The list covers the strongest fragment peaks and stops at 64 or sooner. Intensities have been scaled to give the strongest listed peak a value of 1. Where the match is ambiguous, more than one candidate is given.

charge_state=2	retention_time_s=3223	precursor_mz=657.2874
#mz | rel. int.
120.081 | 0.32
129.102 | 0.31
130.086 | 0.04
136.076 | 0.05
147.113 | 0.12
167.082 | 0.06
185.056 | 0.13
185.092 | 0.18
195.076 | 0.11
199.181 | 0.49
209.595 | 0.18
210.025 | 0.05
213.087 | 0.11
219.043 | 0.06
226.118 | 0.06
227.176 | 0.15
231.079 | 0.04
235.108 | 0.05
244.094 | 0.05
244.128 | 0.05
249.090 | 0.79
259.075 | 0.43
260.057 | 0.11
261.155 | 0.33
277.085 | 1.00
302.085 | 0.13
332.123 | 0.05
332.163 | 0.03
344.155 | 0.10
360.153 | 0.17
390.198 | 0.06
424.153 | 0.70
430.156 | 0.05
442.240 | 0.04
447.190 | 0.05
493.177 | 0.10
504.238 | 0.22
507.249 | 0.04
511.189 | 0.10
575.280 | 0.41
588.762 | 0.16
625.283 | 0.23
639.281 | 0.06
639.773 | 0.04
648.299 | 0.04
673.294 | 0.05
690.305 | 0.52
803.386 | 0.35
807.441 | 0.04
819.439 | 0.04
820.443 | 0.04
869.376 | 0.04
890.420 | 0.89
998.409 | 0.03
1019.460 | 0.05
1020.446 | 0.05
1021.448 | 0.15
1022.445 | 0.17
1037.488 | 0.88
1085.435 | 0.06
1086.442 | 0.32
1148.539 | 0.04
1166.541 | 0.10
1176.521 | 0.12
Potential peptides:
  M[Oxidation]EFSLDANENK, 99%
Modifications: oxidation on M1; Chemical formula: C54H84N14O22S; Precursor error: -0.2 ppm; Matched intensity: 70%; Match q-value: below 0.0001; Neutral mass: 1312.560 Da
Peak assignments: {"Imm-F": 120.08, "y1-H2O": 129.10, "y1-NH3": 130.09, "y1": 147.11, "b2-CH4SO": 213.09, "internal-FS": 235.11, "internal-NE": 244.09, "y2-NH3": 244.13, "a2": 249.09, "b2-H2O": 259.08, "y2": 261.16, "b2": 277.09, "b3-CH4SO": 360.15, "y3": 390.20, "b3": 424.15, "internal-DANE": 430.16, "b4-CH4SO": 447.19, "b4-H2O": 493.18, "y4": 504.24, "b4": 511.19, "y5": 575.28, "precursor-CH4SO^2": 625.28, "y6": 690.31, "y7": 803.39, "y8": 890.42, "y9": 1037.49, "y10": 1166.54}

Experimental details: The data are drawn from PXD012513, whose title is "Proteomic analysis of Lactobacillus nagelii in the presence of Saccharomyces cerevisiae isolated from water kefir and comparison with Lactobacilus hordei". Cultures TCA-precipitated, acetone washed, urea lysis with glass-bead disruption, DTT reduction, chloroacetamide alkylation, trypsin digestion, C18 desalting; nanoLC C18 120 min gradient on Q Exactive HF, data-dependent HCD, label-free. Recorded for this sample: organism: Liquorilactobacillus hordei; strain: TMW 1.1822; material: whole culture cells; treatment: none (single culture); time: 10 hour; medium: water kefir medium. Proteins were cut into peptides with trypsin. Setup: Q Exactive HF, HCD.